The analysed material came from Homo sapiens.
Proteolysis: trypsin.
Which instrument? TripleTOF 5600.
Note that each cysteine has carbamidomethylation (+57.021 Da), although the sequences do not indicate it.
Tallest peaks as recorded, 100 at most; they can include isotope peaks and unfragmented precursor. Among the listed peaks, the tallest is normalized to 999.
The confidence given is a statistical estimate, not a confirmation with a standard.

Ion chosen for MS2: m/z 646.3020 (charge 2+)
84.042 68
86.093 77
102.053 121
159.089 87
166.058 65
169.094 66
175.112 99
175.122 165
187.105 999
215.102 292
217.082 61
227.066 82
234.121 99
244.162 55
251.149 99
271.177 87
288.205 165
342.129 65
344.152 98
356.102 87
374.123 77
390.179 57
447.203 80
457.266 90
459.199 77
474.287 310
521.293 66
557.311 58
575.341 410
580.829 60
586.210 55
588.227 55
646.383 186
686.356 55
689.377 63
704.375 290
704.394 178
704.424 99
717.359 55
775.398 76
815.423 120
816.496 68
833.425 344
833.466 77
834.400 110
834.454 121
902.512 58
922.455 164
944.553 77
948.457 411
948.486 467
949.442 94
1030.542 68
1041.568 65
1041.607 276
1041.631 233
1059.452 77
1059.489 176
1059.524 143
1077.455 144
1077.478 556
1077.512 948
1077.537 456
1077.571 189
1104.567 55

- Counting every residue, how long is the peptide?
  A total of 10 residues.

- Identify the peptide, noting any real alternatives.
  DVEDEETWIR - 99%

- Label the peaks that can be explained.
  m/z 159.089: imm. W
m/z 175.122: y(1)
m/z 187.105: a(2)
m/z 215.102: b(2)
m/z 271.177: y(2)-17
m/z 288.205: y(2)
m/z 344.152: b(3)
m/z 374.123: internal EDE
m/z 457.266: y(3)-17
m/z 474.287: y(3)
m/z 557.311: y(4)-18
m/z 575.341: y(4)
m/z 588.227: b(5)
m/z 686.356: y(5)-18
m/z 704.375: y(5)
m/z 815.423: y(6)-18
m/z 833.425: y(6)
m/z 948.457: y(7)
m/z 1059.489: y(8)-18
m/z 1077.478: y(8)

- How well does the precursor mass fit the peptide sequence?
  Theory gives m/z 646.2937; the error is then +12.9 ppm.

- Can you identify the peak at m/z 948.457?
  The peak at m/z 948.457 is the ion y(7), which here means the last 7 residues (DEETWIR), charge 1+.

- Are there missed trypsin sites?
  No missed sites.

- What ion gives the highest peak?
  The ion observed at m/z 187.105 is a(2). It represents the first 2 residues (DV), charge 1+, minus CO.